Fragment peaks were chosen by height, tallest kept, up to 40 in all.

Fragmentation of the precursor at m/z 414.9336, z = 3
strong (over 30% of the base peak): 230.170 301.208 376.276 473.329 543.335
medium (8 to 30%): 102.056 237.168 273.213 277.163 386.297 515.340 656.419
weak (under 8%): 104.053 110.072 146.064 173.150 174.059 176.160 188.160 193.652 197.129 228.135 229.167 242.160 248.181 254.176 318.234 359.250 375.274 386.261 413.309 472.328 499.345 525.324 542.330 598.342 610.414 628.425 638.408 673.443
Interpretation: [+229.1629]-AIELNPK[+229.1629]
Conf.: 85%
Also possible: [+229.1629]-ALELNPK[+229.1629] (confidence 15%)
These differ only by I and L, which have the same mass.
Modified residues: a TMT 6/10/11-plex tag on the N-terminus and a TMT 6/10/11-plex tag on K7
Chemical formula: C51[13C]8H101N11[15N]2O15
Explained intensity: 83%
Backbone bonds with an ion: 5 of 6
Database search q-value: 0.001
Order not shown by the fragments: I2-E3
Peak annotations for the leading candidate: 376.276: y1; 473.329: y2; 237.168: y2(2+); 301.208: b1; 543.335: b3; 656.419: b4; 359.250: y1-17; 525.324: b3-18; 638.408: b4-18; 273.213: a1; 386.297: a2; 515.340: a3; 628.425: a4; 228.135: int. LN; 102.056: imm E; 230.170: tag ion

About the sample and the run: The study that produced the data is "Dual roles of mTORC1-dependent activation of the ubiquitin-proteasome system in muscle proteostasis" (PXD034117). Sample source (organism): Mus musculus. Sample details: material: skeletal muscle. Proteins were proteolysed with trypsin. Spectra from Q Exactive HF.